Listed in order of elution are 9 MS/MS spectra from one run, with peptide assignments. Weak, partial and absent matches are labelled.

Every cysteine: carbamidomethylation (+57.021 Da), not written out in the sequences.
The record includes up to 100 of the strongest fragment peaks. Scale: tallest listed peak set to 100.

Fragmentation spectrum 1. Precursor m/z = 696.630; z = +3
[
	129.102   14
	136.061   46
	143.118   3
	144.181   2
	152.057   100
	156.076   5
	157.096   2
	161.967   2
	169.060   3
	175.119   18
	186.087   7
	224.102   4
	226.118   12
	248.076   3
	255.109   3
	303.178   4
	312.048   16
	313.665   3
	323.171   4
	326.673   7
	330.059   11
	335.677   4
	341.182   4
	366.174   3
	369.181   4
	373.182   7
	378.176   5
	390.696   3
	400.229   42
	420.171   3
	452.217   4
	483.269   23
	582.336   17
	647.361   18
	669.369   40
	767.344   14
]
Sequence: QGSITS(ph)PQANEQSVT(ph)PQR, 0.65 or QGSIT(ph)SPQANEQSVT(ph)PQR, 0.10 or QGS(ph)ITSPQANEQSVT(ph)PQR, 0.10
Same sequence; the site is what is uncertain.
Protein's organism: Homo sapiens
Peaks accounted for, assuming the first: b2-NH3 at 169.06; y1 at 175.12; b2 at 186.09; b3-H2O at 255.11; y2 at 303.18; y3 at 400.23; y4-H3PO4 at 483.27; y5-H3PO4 at 582.34; y6-H3PO4 at 669.37; y6 at 767.34

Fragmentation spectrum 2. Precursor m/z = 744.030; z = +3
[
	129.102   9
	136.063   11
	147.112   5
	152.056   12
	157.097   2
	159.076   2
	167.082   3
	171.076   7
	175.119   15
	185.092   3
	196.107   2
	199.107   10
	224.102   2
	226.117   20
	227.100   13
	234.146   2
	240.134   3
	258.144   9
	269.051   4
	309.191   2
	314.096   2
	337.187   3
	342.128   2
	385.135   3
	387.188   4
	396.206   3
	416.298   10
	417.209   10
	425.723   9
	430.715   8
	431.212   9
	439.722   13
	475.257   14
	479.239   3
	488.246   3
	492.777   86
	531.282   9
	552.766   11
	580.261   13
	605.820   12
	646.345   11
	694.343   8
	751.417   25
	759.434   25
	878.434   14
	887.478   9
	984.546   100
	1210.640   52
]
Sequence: TS(ph)PLKDNPSPEPQLDDIKR, 0.70 or TSPLKDNPS(ph)PEPQLDDIKR, 0.10 or T(ph)SPLKDNPSPEPQLDDIKR, 0.05
Same sequence; the site is what is uncertain.
Protein's organism: Homo sapiens
Peaks accounted for, assuming the first: int. PS-CO at 157.10; int. PS-H2O at 167.08; b2-H3PO4 at 171.08; y1 at 175.12; int. PS at 185.09; int. PE-CO at 199.11; int. PQ at 226.12; int. PE at 227.10; b2 at 269.05; y3 at 416.30; y8^2 at 492.78; y10^2 at 605.82; y5 at 646.35; y6 at 759.43; y8 at 984.55; y10 at 1210.64

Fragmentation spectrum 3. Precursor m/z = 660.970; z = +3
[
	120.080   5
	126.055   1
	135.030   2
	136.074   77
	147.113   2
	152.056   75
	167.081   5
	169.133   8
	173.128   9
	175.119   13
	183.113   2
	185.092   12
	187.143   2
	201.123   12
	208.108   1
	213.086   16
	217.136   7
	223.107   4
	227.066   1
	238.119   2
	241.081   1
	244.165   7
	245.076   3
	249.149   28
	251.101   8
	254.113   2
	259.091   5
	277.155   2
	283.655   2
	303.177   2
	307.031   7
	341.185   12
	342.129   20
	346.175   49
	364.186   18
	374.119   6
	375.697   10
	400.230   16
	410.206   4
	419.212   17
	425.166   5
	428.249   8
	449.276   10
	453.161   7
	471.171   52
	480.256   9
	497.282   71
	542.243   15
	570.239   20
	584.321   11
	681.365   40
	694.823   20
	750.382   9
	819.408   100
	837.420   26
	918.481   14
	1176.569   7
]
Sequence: ISYIPDEEVSS(ph)PSPPQR, 0.95
Elemental formula: C83H130N21O33P
Intensity explained: 62%
Protein's organism: Homo sapiens
Peaks accounted for: Imm-Y at 136.07; int. PS-H2O at 167.08; a2 at 173.13; y1 at 175.12; b2-H2O at 183.11; int. PS at 185.09; b2 at 201.12; int. PD at 213.09; int. SY-CO at 223.11; int. DE-H2O at 227.07; int. EE-H2O at 241.08; int. DE at 245.08; int. SY at 251.10; int. EE at 259.09; int. YI at 277.16; y5-H2O^2 at 283.66; y2 at 303.18; y6^2 at 341.19; int. PDE at 342.13; b3-H2O at 346.18; b3 at 364.19; int. DEE at 374.12; y7-H3PO4^2 at 375.70; y3 at 400.23; y8-H3PO4^2 at 419.21; int. PDEE at 471.17; y4-NH3 at 480.26; y4 at 497.28; int. PDEEV at 570.24; y5 at 584.32; y6 at 681.37; y7-H3PO4 at 750.38; y8-H3PO4 at 837.42

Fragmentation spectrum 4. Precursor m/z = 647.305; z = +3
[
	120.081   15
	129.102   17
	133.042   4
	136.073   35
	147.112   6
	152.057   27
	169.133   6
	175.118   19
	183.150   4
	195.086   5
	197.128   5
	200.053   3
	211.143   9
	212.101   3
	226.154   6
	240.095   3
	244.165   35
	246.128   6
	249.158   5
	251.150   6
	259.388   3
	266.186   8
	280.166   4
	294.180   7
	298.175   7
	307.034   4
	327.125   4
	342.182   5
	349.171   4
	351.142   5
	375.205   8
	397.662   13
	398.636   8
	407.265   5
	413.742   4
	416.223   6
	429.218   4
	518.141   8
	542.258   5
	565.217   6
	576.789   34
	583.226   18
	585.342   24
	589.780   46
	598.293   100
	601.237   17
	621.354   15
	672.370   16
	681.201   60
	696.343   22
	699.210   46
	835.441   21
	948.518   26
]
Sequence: HGS(ph)SSYPPVIYSPLMPK, 0.60 or HGSS(ph)SYPPVIYSPLMPK, 0.30 or HGSSS(ph)YPPVIYSPLMPK, 0.05
Same sequence; the site is what is uncertain.
Protein's organism: Homo sapiens
Peaks accounted for, assuming the first: y1-H2O at 129.10; Imm-Y at 136.07; y1 at 147.11; int. PV-CO at 169.13; int. PL-CO at 183.15; b2 at 195.09; int. PV at 197.13; int. PL at 211.14; y2-H2O at 226.15; y2 at 244.17; int. SPL-H2O at 280.17; int. PPV at 294.18; int. SPL at 298.18; int. PLM at 342.18; b4-H3PO4 at 351.14; y3 at 375.21; b7^2 at 398.64; int. PPVI at 407.27; int. SPLM at 429.22; b5-H2O at 518.14; y5 at 585.34; b6-H3PO4 at 601.24; y11^2 at 621.35; y6 at 672.37; b6-H2O at 681.20; b6 at 699.21; y7 at 835.44; y8 at 948.52

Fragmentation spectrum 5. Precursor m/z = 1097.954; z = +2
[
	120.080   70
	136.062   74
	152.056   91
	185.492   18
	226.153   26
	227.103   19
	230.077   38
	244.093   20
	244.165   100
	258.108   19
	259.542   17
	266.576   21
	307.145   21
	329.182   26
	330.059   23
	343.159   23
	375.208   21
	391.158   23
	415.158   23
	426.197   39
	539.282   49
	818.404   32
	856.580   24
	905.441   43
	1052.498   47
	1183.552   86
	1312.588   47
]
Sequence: S(ph)VASNQSEMEFSSLQDMPK, 0.55 or SVAS(ph)NQSEMEFSSLQDMPK, 0.15 or SVASNQS(ph)EMEFSSLQDMPK, 0.15
Same sequence; the site is what is uncertain.
Protein's organism: Homo sapiens
Peaks accounted for, assuming the first: Imm-F at 120.08; y2-H2O at 226.15; y2 at 244.17; int. SLQ at 329.18; y3 at 375.21; y7 at 818.40; y8 at 905.44; y9 at 1052.50; y11 at 1312.59

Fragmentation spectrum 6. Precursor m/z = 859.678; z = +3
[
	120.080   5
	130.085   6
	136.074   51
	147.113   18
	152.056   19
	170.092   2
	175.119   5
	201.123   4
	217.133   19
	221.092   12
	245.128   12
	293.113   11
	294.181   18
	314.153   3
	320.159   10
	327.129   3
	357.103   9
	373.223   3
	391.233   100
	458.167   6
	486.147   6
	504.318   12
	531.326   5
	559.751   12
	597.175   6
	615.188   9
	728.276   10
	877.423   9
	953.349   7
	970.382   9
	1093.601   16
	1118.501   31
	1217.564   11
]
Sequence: YGVYEDENYEVGS(ph)DDEEIPFK, 0.99
Elemental formula: C111H154N23O46P
Intensity explained: 78%
Protein's organism: Homo sapiens
Peaks accounted for: Imm-F at 120.08; y1-NH3 at 130.09; Imm-Y at 136.07; y1 at 147.11; int. PF-CO at 217.13; b2 at 221.09; int. PF at 245.13; int. YE at 293.11; y2 at 294.18; b3 at 320.16; y3-H2O at 373.22; y3 at 391.23; y4 at 504.32; y10-H3PO4^2 at 559.75; y7 at 877.42; b8-NH3 at 953.35; b8 at 970.38; y10-H3PO4 at 1118.50; y11-H3PO4 at 1217.56

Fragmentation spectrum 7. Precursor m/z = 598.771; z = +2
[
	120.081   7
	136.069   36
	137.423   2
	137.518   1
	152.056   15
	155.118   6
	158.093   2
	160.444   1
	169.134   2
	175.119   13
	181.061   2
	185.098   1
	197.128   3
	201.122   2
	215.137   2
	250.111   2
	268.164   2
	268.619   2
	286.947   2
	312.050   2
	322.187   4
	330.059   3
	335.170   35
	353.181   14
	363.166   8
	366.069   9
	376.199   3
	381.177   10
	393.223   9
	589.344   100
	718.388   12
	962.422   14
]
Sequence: (pyro)-QS(ph)SLEPVAFR, 0.50 or (pyro)-QSS(ph)LEPVAFR, 0.50
Same sequence; the site is what is uncertain.
Protein's organism: Homo sapiens
Peaks accounted for, assuming the first: Imm-F at 120.08; y1-NH3 at 158.09; int. PV-CO at 169.13; y1 at 175.12; b2-H3PO4 at 181.06; int. PV at 197.13; int. SL at 201.12; int. PVA at 268.16; y2 at 322.19; b3 at 366.07; y3-NH3 at 376.20; b4-H3PO4 at 381.18; y3 at 393.22; y5 at 589.34; y6 at 718.39

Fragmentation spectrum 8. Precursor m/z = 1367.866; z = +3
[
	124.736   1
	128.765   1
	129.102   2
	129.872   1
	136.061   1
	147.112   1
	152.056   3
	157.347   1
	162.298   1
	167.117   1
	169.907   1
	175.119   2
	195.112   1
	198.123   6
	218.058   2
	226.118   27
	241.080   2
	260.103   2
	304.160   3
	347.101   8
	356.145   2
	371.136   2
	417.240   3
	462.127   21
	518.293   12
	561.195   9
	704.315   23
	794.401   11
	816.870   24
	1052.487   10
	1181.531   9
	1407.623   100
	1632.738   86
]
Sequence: EDEEMKT(ph)DS(ph)DDLLEVCGEDVPQPEEEEFETIER, 0.90
Elemental formula: C162H251N39O77P2S2
Intensity explained: 92%
Protein's organism: Homo sapiens
Peaks accounted for: y1 at 175.12; int. PQ-CO at 198.12; int. CG at 218.06; int. PQ at 226.12; int. VC at 260.10; y2 at 304.16; int. CGE at 347.10; int. PEE at 356.15; y3 at 417.24; int. CGED at 462.13; y4 at 518.29; y11^2 at 704.32; y6 at 794.40; y13^2 at 816.87; y8 at 1052.49; y9 at 1181.53; y11 at 1407.62; y13 at 1632.74

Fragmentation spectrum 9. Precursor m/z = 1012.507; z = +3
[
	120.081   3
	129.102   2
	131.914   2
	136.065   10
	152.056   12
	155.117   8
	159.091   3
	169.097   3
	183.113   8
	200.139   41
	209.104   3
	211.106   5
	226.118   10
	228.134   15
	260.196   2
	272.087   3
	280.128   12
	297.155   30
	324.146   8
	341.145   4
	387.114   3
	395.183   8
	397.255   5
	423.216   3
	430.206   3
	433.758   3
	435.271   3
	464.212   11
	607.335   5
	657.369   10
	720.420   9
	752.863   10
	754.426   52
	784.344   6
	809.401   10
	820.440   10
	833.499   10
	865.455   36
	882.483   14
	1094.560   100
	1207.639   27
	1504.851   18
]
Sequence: NLS(ph)SDDANVLVWHALLLPDQPPYHLK, 0.75 or NLSS(ph)DDANVLVWHALLLPDQPPYHLK, 0.15
Same sequence; the site is what is uncertain.
Protein's organism: Homo sapiens
Peaks accounted for, assuming the first: y1-H2O at 129.10; Imm-W at 159.09; a2 at 200.14; int. HA at 209.10; b2-NH3 at 211.11; int. QP at 226.12; b2 at 228.13; y2 at 260.20; b3-H3PO4 at 297.16; int. WH at 324.15; int. PDQ at 341.15; int. WHA at 395.18; y3 at 397.26; int. VWH at 423.22; int. HALL at 435.27; y5 at 657.37; b14-H3PO4^2 at 752.86; y6 at 754.43; b15-H3PO4^2 at 809.40; y7-NH3 at 865.46; y7 at 882.48; y9 at 1094.56; y10 at 1207.64; y13 at 1504.85

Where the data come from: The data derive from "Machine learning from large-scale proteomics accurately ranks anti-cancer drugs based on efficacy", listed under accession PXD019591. The sample was prepared from Homo sapiens. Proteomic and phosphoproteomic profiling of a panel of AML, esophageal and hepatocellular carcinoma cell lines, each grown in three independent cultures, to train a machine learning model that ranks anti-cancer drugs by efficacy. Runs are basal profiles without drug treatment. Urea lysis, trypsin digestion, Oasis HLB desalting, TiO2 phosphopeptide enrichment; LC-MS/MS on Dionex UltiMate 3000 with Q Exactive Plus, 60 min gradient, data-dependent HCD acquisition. Experimental condition: material: cancer cell line. Protein digestion was performed with trypsin. Instrument for these spectra: Q Exactive Plus.